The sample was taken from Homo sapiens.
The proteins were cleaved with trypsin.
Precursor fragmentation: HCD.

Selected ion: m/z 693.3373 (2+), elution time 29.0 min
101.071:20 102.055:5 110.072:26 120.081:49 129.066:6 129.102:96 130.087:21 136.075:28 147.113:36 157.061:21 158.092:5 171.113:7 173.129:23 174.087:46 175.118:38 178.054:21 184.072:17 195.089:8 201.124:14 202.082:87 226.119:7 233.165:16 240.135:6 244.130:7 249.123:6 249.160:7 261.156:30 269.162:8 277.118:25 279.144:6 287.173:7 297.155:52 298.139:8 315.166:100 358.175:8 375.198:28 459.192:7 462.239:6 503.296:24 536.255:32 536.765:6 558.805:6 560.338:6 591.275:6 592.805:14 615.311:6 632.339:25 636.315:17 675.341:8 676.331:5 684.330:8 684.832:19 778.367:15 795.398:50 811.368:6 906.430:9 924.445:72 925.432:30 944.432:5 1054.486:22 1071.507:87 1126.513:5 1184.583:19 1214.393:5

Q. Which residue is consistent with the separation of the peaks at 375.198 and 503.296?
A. The gap comes to 128.098. The residue that fits is lysine (K), residue mass 128.095.

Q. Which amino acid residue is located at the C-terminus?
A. K = lysine.

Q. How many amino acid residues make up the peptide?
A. 11 residues.

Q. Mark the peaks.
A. 315.166 -> b(3), 129.102 -> y(1)-H2O, 1071.507 -> y(8), 202.082 -> b(2), 924.445 -> y(7), 297.155 -> b(3)-H2O, 795.398 -> y(6), 120.081 -> Imm-F, 174.087 -> a(2), 147.113 -> y(1), 536.255 -> y(8)²⁺, 261.156 -> y(2), 375.198 -> y(3), 136.075 -> Imm-Y, 277.118 -> internal-FE, 632.339 -> y(5), 503.296 -> y(4), 173.129 -> internal-SL-CO, 1054.486 -> y(8)-NH3, 130.087 -> y(1)-NH3, 684.832 -> p-NH3²⁺, 1184.583 -> y(9), 636.315 -> y(10)²⁺, 184.072 -> b(2)-H2O, 778.367 -> y(6)-NH3, 201.124 -> internal-SL, 592.805 -> y(9)²⁺, 906.430 -> y(7)-H2O, 684.330 -> p-H2O²⁺, 298.139 -> b(3)-NH3, 358.175 -> y(3)-NH3, 244.130 -> y(2)-NH3, 287.173 -> a(3), 249.123 -> internal-FE-CO, 615.311 -> y(5)-NH3, 462.239 -> b(4), 591.275 -> b(5), 102.055 -> Imm-E

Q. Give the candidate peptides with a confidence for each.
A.
#1 NSLFEYQ[Deamidated]KNNK 0.98

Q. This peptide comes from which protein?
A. Fibrinogen alpha chain (FGA, P02671), residues 90 to 100.

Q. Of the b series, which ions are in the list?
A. b2, b3, b4 and b5.

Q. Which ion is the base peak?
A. Assignment for m/z 315.166: b(3), i.e. the first 3 residues (NSL), charge 1+.

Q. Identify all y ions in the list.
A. y1, y2, y3, y4, y5, y6, y7, y8, y9 and y10.